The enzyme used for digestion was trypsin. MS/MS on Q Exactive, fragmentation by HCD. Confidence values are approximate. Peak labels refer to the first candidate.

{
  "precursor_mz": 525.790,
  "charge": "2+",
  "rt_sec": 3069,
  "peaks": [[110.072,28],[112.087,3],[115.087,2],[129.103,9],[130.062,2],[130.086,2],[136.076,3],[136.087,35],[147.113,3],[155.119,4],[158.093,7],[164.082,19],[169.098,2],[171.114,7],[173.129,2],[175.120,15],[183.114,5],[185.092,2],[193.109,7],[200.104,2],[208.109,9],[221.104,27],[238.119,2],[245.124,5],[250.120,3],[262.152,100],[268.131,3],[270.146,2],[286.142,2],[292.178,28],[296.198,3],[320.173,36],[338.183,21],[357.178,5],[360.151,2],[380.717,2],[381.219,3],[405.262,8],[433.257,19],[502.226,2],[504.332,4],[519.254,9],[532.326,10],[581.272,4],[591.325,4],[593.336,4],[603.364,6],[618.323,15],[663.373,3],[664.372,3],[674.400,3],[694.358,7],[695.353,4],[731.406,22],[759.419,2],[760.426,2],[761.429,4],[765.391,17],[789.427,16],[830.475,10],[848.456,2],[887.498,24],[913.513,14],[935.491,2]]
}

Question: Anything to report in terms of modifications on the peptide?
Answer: Yes. Mods: an acetaldehyde adduct on the N-terminus.

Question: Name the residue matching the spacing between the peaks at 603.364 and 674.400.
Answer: Gap 71.036: alanine (A), residue mass 71.037.

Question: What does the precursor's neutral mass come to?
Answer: 1049.565 Da, obtained as 2 × (m/z − 1.00728).

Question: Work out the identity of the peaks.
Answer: 262.152 is y2+, 320.173 is b3+, 136.087 is a1+, 110.072 is imm. H, 292.178 is a3+, 221.104 is b2+, 887.498 is y9+, 731.406 is y7+, 164.082 is b1+, 433.257 is b4+, 789.427 is b8+, 618.323 is y6+, 175.120 is y1+, 830.475 is y8+, 532.326 is b5+, 519.254 is y5+, 405.262 is a4+, 171.114 is internal VA, 193.109 is a2+, 158.093 is y1-NH3+, 603.364 is b6+, 245.124 is y2-NH3+, 357.178 is internal VAAD, 504.332 is a5+, 761.429 is a8+, 674.400 is b7+, 112.087 is imm. R-NH3, 502.226 is y5-NH3+, 360.151 is y3-NH3+

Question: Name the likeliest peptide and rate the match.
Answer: [Delta:H(2)C(2)]-HGVIVAADSR (90%)